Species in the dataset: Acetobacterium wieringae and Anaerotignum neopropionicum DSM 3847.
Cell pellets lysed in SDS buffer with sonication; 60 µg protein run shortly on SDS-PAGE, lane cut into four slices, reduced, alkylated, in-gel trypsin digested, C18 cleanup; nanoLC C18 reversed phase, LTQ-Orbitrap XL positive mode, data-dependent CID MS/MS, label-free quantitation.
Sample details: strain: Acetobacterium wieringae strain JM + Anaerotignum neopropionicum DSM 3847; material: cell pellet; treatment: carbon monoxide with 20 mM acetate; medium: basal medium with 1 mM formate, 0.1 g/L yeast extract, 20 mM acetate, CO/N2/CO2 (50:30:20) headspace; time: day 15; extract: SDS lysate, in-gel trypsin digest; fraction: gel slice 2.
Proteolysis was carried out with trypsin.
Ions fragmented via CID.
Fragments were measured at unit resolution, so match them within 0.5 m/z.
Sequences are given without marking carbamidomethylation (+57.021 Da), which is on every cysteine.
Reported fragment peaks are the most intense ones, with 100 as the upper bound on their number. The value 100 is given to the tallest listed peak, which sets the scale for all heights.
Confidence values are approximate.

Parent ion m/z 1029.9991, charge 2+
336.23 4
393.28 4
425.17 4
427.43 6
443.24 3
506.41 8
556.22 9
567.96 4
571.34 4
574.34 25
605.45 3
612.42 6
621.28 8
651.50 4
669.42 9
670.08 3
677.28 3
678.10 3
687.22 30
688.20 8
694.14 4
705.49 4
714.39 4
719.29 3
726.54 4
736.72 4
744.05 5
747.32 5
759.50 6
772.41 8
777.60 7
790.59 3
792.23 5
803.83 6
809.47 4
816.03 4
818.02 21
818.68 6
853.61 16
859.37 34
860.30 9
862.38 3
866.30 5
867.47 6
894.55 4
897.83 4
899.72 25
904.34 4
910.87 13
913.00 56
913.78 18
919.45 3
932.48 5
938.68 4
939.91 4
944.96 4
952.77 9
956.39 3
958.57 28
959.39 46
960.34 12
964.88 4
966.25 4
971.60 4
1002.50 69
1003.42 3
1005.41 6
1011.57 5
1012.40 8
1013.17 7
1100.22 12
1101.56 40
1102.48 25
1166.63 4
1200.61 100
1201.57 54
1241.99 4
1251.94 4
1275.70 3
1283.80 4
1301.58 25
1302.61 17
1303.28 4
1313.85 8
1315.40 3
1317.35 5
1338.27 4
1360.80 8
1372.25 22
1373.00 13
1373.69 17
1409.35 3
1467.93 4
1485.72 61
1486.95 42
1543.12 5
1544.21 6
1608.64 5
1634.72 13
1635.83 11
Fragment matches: 556.22 = y5-H2O; 574.34 = y5; 669.42 = y6-H2O; 687.22 = y6; 688.20 = y6 isotope; 714.39 = b6-H2O; 853.61 = b16(2+); 859.37 = y8; 860.30 = y8 isotope; 910.87 = b17(2+); 913.00 = y17(2+); 958.57 = y9; 959.39 = b8; 960.34 = b8 isotope; 1011.57 = y10-H2O; 1012.40 = b9-H2O; 1100.22 = y11; 1101.56 = b10; 1102.48 = b10 isotope; 1200.61 = b11; 1201.57 = b11 isotope; 1301.58 = b12; 1302.61 = b12 isotope; 1485.72 = b14
Proposed peptides:
  AYPDRENIAAVTALGYDGY - very high, 99%
Modified residues: none; Molecular formula: C92H135N23O31; Theoretical neutral mass: 2057.9694 Da; Matched intensity: 54%; Bond coverage: 9 of 18; Neutral mass: 2057.984 Da; Peptide ends: one end was not made by the enzyme; Order taken from the database: A1-Y2, P3-I8, G15-Y16, G18-Y19